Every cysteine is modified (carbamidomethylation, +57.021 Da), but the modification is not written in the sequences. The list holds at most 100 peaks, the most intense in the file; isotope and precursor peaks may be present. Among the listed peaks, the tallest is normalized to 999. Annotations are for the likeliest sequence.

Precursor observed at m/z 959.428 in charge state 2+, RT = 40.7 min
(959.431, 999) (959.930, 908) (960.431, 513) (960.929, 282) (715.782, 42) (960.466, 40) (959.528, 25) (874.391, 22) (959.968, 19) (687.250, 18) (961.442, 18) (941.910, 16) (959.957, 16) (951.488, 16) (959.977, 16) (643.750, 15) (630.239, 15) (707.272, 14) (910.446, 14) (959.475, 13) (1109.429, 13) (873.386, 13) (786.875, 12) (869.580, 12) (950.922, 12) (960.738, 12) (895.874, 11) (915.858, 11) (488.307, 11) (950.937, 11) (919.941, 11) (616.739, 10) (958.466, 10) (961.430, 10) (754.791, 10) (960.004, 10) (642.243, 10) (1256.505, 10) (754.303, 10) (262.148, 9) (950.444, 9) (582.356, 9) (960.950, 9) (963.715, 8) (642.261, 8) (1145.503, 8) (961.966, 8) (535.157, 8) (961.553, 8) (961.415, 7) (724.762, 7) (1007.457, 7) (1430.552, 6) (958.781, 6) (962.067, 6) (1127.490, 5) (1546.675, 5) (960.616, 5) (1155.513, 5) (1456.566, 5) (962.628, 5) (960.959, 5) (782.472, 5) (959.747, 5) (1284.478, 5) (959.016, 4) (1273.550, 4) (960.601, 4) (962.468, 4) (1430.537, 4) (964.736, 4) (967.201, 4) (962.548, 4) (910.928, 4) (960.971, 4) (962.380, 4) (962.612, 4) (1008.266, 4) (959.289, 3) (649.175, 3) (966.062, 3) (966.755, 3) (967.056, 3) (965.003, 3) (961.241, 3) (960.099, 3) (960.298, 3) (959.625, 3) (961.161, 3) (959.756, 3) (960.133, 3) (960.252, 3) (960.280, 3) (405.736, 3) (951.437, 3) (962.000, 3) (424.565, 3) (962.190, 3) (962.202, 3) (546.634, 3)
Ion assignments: y_4 488.307; y_7 1007.457; y_9 1273.550; y_11 1546.675; y_13^2 873.386; b_10^2 642.243; b_11 1430.552; b_11^2 715.782; y_8-NH3 1127.490; y_9-NH3 1256.505; b_11-NH3^2 707.272; precursor-H3PO4^2 910.446; precursor-NH3^2 950.922; precursor^2 959.431
ID: TAAQCLEHY[+79.9663]EFLLDK
Reliability: 98%
PTMs: phosphorylation on Y9 | Calculated mass: 1916.8380 Da | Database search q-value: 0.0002 | Source protein: Cell division cycle 5-like protein (CDC5L, Q99459) | Protein positions: 92-106 | Protein's organism: Homo sapiens | Observed mass: 1916.841 Da | Residues whose order the peaks leave open: T1-A2, A3-Q4, C5-L6, E7-H8, Y9-E10, L12-K15

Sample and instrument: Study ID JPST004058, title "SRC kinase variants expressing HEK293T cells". Sample source (organism): Homo sapiens. Proteolysis: trypsin.